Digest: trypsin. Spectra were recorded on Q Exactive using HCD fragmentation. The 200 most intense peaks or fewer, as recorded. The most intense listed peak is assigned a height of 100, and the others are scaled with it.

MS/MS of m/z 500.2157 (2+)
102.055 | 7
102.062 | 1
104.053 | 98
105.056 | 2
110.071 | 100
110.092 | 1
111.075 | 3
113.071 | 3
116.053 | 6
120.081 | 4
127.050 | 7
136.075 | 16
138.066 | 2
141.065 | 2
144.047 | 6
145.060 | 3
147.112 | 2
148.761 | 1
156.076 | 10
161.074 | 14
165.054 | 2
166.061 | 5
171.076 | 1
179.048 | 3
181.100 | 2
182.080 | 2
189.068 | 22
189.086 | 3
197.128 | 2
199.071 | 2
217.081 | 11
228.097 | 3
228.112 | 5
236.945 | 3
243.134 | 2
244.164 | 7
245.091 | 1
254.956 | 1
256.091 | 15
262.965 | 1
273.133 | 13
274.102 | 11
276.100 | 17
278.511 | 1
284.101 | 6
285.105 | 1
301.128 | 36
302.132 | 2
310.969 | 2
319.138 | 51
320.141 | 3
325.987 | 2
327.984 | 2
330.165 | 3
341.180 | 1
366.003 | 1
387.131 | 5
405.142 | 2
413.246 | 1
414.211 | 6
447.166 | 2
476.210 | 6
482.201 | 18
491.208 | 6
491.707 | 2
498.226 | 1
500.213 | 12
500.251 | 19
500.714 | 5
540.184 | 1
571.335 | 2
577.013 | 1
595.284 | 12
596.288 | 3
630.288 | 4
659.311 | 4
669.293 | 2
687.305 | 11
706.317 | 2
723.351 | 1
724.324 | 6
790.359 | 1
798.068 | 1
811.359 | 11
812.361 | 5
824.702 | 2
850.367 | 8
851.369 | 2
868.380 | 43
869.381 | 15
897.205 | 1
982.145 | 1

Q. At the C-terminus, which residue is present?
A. Tyrosine, written Y.

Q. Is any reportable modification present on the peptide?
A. No, nothing to report.

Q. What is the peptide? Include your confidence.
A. MGSEIYHY (very high, 99%)

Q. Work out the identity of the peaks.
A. imm(E) at 102.055, imm(M) at 104.053, imm(M) 13C at 105.056, imm(H) at 110.071, imm(H) 13C at 111.075, int(GS-H2O) at 127.050, imm(Y) at 136.075, int(GS) at 145.060, a2 at 161.074, y1 at 182.080, b2 at 189.068, int(SE-CO) at 189.086, int(SE-H2O) at 199.071, int(SE) at 217.081, int(EI) at 243.134, int(GSE-H2O) at 256.091, int(GSE) at 274.102, b3 at 276.100, y2-H2O at 301.128, y2-H2O 13C at 302.132, y2 at 319.138, y2 13C at 320.141, int(SEI) at 330.165, b4-H2O at 387.131, b4 at 405.142, int(IYH) at 414.211, y3 at 482.201, p-H2O++ at 491.208, p-H2O++ 13C at 491.707, p++ at 500.213, p++ 13C at 500.714, y4 at 595.284, y4 13C at 596.288, y5-H2O at 706.317, y5 at 724.324, y6 at 811.359, y6 13C at 812.361, y7-H2O at 850.367, y7-H2O 13C at 851.369, y7 at 868.380, y7 13C at 869.381

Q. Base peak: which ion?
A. That's imm(H) at m/z 110.071, in other words the immonium ion of histidine.